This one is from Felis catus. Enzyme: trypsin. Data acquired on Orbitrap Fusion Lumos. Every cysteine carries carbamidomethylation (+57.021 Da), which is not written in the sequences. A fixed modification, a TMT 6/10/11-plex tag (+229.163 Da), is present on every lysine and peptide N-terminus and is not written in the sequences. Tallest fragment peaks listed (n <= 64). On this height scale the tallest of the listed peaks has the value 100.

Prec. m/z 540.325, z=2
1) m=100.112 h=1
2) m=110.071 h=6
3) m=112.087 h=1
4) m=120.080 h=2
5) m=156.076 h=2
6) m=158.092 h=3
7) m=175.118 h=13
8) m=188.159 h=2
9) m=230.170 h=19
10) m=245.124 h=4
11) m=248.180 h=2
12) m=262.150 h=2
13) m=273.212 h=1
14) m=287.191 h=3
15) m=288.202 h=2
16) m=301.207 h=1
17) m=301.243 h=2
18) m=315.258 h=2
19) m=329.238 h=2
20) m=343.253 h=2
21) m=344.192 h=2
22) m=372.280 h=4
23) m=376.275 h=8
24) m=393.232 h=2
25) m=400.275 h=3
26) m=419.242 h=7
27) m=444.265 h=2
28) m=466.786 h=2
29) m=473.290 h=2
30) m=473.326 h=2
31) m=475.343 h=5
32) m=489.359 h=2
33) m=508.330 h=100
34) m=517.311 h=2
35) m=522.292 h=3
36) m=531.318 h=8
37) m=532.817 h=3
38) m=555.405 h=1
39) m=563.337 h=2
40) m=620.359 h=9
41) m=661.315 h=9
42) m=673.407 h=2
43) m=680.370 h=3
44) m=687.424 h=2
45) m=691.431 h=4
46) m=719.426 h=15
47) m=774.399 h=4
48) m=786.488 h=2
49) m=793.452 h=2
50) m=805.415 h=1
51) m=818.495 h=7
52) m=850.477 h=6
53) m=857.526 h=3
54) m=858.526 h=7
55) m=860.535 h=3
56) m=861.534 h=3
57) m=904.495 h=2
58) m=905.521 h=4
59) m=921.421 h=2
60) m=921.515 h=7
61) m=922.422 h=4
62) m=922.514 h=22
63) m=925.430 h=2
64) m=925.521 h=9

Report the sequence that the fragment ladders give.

At charge 2+, a precursor m/z of 540.325 gives a neutral mass of 1078.635 Da.

Starting from water plus a proton (19.018), the y series reads from the C-terminus:
y1 175.118: +156.100 = R
y2 262.150: +87.032 = S
y? 517.311: +255.161 = a mass that would fit R + V
y? 680.370: +163.059 = Y
y? 793.452: +113.082 = L/I
Delta (MH+ - last y): 286.19 = G with the terminal +229.16

b series | from N-terminus | start H+ (1.007):
b1 287.191: +286.184 = G with the terminal +229.16
b2 400.275: +113.084 = L/I
b3 563.337: +163.062 = Y
b4 620.359: +57.022 = G
b5 719.426: +99.067 = V
b6 818.495: +99.069 = V
b7 905.521: +87.026 = S
Between the last b ion and the whole peptide (MH+ - H2O): 156.11 = R

The matching sequence is GIYGVVSR, which has a calculated mass of 1078.634 Da. The masses do not tell L from I, so that choice is not read from the ladders.

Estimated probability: 0.99
Fragment assignments:
* 230.170 = cleaved tag
* 719.426 = b5
* 175.118 = y1
* 620.359 = b4
* 531.318 = precursor-H2O++
* 818.495 = b6
* 691.431 = a5
* 245.124 = y2-NH3
* 372.280 = a2
* 905.521 = b7
* 158.092 = y1-NH3
* 680.370 = y6
* 287.191 = b1
* 400.275 = b2
* 563.337 = b3
* 344.192 = y3-NH3
* 793.452 = y7
* 262.150 = y2
* 517.311 = y5
* 112.087 = imm(R-NH3)